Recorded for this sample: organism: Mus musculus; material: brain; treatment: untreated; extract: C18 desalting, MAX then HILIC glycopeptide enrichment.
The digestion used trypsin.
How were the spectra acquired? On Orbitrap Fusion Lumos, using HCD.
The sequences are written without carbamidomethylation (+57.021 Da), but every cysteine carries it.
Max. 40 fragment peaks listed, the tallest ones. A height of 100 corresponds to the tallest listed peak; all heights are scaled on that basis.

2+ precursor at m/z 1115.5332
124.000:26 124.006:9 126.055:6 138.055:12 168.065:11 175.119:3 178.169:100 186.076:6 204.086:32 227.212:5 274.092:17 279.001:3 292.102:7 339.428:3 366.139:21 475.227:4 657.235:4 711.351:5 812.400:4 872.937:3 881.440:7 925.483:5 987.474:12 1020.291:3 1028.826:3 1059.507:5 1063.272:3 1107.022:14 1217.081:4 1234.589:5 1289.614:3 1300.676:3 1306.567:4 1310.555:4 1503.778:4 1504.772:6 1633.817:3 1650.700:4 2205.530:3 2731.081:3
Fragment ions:
y1 175.119
y4 475.227
y6 711.351
y7 812.400
y8 925.483
y13 1503.778
precursor-NH3(2+) 1107.022
y13 M+1 1504.772
Match: [Acetyl]-AGSPDQEGFFNLLTHVQGDR [good]
Mods: acetylation on the N-terminus
Molecular formula: C97H144N28O33
Monoisotopic mass: 2229.0451 Da
Precursor mass error: +3.0 ppm
Share of listed intensity explained: 12%
Bonds covered: 6 of 19
Organism: Mus musculus
Observed mass: 2229.052 Da
Order taken from the database: A1-E7, G8-L12, H15-V16, Q17-D19